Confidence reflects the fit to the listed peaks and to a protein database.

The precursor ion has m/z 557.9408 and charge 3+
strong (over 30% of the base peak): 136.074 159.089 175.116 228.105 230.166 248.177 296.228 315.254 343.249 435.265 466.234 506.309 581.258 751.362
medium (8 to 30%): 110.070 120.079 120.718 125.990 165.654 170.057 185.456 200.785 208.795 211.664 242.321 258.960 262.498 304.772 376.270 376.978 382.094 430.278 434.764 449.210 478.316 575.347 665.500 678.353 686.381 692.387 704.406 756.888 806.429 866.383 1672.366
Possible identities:
#1 [TMT6plex]-IYWNDGLDQYR | 99%
Modifications: a TMT 6/10/11-plex tag on the N-terminus | Calculated mass: 1670.8256 Da | From protein: Bifunctional 3'-phosphoadenosine 5'-phosphosulfate synthase 1 (Papss1, Q60967) | Organism: Mus musculus | Order not fixed by the main ion series: G6-L7, Q9-Y10
Ions assigned:
  230.166 intact tag
  343.249 b1
  506.309 b2
  159.089 immonium W
  136.074 immonium Y
  581.258 y4
  175.116 y1
  315.254 a1
  751.362 y6
  466.234 y3
  866.383 y7
  478.316 a2
  692.387 b3
  806.429 b4
  449.210 y3-NH3

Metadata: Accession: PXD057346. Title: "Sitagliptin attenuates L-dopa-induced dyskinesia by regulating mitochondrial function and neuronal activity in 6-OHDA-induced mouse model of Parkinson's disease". Origin (species): Mus musculus. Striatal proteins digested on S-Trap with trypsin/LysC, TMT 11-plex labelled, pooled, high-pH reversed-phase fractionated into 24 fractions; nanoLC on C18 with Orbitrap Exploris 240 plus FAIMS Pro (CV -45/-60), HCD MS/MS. The sample: run type: fraction series; material: striatum; mixed conditions: vehicle + L-dopa and sitagliptin + L-dopa; fraction: fraction 03. Enzyme: trypsin. MS instrument: Orbitrap Exploris 240 | fragmentation: HCD.